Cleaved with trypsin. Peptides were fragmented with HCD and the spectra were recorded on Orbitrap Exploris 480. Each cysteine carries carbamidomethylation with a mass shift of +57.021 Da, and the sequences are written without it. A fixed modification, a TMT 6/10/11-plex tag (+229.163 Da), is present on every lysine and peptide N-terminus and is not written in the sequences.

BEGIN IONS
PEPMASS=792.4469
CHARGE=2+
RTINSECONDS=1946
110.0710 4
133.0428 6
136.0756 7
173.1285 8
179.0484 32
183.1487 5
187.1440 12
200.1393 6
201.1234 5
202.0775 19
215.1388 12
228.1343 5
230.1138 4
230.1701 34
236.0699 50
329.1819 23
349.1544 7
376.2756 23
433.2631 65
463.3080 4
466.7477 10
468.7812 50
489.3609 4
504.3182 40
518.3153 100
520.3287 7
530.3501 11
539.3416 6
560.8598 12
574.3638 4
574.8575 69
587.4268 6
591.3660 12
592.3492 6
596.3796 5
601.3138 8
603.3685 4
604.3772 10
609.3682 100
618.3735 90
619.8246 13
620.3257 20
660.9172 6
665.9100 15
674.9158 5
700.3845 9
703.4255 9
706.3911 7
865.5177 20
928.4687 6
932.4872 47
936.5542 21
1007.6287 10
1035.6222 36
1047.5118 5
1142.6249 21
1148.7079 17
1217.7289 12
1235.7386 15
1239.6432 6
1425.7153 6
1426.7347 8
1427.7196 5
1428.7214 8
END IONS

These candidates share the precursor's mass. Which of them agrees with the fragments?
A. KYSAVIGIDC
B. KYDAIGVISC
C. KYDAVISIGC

C fits best. Counting the matched b and y ions gives 6 for A, 6 for B and 14 for C.

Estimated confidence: 99%
Identified fragments:
133.0428 → imm. C(cam)
136.0756 → imm. Y
173.1285 → int IS-CO
179.0484 → y1
201.1234 → int IS
230.1701 → cleaved tag
236.0699 → y2
349.1544 → y3
518.3153 → b5^2
574.8575 → b6^2
587.4268 → b1
609.3682 → b7-H2O^2
618.3735 → b7^2
665.9100 → b8-H2O^2
674.9158 → b8^2
703.4255 → b9^2
865.5177 → b3
936.5542 → b4
1007.6287 → a5
1035.6222 → b5
1148.7079 → b6
1217.7289 → b7-H2O
1235.7386 → b7